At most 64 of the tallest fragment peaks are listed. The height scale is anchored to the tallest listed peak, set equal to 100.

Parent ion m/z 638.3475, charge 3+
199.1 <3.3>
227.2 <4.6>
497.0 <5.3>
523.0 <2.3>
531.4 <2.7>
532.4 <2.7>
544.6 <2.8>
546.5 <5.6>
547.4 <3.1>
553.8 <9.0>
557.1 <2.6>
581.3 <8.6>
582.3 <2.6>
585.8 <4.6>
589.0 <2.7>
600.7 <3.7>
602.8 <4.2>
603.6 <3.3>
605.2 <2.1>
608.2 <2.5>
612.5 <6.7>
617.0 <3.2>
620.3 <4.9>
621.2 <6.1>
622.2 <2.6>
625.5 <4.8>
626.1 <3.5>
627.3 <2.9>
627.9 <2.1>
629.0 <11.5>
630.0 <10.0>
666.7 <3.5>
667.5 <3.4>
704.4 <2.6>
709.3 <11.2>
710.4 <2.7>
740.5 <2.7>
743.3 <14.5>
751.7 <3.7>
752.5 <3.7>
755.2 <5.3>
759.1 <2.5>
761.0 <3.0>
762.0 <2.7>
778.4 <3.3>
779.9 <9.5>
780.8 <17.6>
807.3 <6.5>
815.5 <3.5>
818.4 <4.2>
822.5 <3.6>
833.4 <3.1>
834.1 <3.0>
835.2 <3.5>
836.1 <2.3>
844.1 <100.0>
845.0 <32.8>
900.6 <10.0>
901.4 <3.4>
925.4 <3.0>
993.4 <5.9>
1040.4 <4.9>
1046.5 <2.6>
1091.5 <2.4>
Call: ILGAGVHQTDVIQGMVFK
Reliability: very strong
Theoretical neutral mass: 1912.0241 Da
Intensity explained: 40%
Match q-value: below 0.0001
Stretches of unproven order: G5-V11, G14-M15, V16-K18
Fragment annotation: a2 at 199.1, b2 at 227.2, y5 at 581.3, y5 iso1 at 582.3, b12^2+ at 602.8, y6 at 709.3, y6 iso1 at 710.4, b15^2+ at 761.0, y14^2+ at 779.9, y15^2+ at 815.5, y7 at 822.5, y16^2+ at 844.1, y17^2+ at 900.6, b11 at 1091.5

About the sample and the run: In terms of species, the sample is from Magallana gigas. Conditions of this sample: material: gill mitochondria; extract: phosphoprotein-enriched mitochondrial proteins. Protein cleavage by trypsin. The fragment scans are low resolution (about ±0.5 m/z).